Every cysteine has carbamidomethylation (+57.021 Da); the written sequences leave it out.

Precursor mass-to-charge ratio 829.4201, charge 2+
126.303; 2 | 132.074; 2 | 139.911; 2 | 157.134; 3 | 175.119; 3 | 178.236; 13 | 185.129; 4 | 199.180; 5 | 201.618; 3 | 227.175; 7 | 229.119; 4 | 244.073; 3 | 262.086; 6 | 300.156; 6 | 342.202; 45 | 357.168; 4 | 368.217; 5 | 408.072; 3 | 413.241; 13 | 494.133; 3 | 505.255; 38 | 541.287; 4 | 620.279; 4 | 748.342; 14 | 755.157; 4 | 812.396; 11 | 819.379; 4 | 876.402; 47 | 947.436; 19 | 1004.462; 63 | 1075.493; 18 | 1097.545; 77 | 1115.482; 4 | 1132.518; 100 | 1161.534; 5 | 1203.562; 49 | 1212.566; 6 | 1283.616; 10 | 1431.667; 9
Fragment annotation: 175.119 y1 +R, 505.255 y4 +GCL, 620.279 y5 +D, 748.342 y7 +GA, 819.379 y8 +A, 876.402 y9 +G, 947.436 y10 +A, 1004.462 y11 +G, 1075.493 y12 +A, 1132.518 y13 +G, 1203.562 y14 +A, 1431.667 y16 +DL, 227.175 b2 +LL, 342.202 b3 +D, 1115.482 y13-NH3, 199.180 a2, 157.134 int LA-CO, 185.129 int LA, 229.119 int LD, 300.156 int DLA, 413.241 int LDLA
Plausible peptides:
1) LLDLAGAGAGAGADGCLR | 99%
Calculated monoisotopic mass: 1656.8254 Da | Bonds covered: 13 of 17 | Observed mass: 1656.826 Da | Residues the ladder does not order: G12-A13, G15-L17

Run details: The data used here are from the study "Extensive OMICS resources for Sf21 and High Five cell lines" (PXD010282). Species listed for the study: Spodoptera frugiperda and Trichoplusia ni. The digest was prepared with trypsin. Fragment m/z values are singly charged equivalents where a charge could be assigned, and as recorded otherwise.